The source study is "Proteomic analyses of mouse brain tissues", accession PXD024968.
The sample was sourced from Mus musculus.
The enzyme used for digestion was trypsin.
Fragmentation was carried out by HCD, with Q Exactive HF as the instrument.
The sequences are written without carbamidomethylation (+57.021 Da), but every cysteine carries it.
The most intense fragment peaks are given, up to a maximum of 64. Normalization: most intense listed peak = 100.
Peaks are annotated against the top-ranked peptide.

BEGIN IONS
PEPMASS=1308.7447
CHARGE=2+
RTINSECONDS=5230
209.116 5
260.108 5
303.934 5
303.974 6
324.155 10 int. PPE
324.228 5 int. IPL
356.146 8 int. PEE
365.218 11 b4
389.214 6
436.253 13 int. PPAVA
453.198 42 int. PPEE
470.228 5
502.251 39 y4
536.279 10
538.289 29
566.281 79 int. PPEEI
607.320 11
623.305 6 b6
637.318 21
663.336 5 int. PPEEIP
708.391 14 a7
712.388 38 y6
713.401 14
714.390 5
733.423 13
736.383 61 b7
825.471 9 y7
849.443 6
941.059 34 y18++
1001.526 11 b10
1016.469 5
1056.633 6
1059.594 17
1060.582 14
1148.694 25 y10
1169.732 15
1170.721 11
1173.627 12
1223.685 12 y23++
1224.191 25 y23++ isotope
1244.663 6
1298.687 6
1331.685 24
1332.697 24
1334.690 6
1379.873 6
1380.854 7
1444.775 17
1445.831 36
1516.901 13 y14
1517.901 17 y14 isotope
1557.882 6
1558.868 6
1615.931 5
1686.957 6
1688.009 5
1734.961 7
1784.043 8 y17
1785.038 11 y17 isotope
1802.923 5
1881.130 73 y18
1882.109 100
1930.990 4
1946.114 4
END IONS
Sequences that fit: {"AVPPEEIPPAVAPSIPLLLPLPEEK": "90%"}
Calculated monoisotopic mass: 2615.4826 Da | Mass error: -3.0 ppm | Intensity explained: 53% | Cleavages seen: 11 of 24 | Source protein: Titin (Ttn, A2ASS6) | Neutral mass: 2615.475 Da | Order not shown by the fragments: A1-V2, P9-A10, A12-I15, P16-L18, P20-L21, P22-K25